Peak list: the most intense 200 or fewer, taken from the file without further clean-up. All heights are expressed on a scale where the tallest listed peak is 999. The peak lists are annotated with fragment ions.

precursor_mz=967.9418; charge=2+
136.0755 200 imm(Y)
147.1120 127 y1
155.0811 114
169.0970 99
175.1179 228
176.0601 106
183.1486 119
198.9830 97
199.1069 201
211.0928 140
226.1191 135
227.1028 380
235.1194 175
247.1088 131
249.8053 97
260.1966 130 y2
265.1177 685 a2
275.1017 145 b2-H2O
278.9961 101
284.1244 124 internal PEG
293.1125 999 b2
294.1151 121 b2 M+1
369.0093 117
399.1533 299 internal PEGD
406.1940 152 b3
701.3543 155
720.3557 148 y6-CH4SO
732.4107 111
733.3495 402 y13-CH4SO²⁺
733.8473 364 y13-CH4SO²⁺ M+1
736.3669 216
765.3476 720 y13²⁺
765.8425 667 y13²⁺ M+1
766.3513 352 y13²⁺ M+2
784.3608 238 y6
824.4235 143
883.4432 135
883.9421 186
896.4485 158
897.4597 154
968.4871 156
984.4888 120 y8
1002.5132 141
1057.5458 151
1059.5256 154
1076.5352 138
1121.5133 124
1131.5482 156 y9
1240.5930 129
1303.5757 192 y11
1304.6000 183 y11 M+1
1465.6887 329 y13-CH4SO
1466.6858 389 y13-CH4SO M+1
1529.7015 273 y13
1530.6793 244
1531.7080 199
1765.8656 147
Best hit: EYLPEGDFSIM[Oxidation]TEM[Oxidation]LK
Match confidence: 99%
Not ruled out: none
PTMs: oxidation on M11 and oxidation on M14
Elemental formula: C85H131N17O30S2
Calculated mass: 1933.8689 Da
Error: +0.1 ppm
Cleavages seen: 8 of 15
Protein match: Wings apart-like protein homolog (WAPL, Q7Z5K2)
Position in protein: 1145-1160
Organism: Homo sapiens
Precursor neutral mass: 1933.869 Da
Residues the ladder does not order: E1-Y2, P4-E5, G6-D7, S9-I10, M11-M14

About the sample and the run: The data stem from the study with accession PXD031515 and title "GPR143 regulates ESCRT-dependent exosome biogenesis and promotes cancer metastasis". Taxonomy: Homo sapiens. Data acquired on Q Exactive.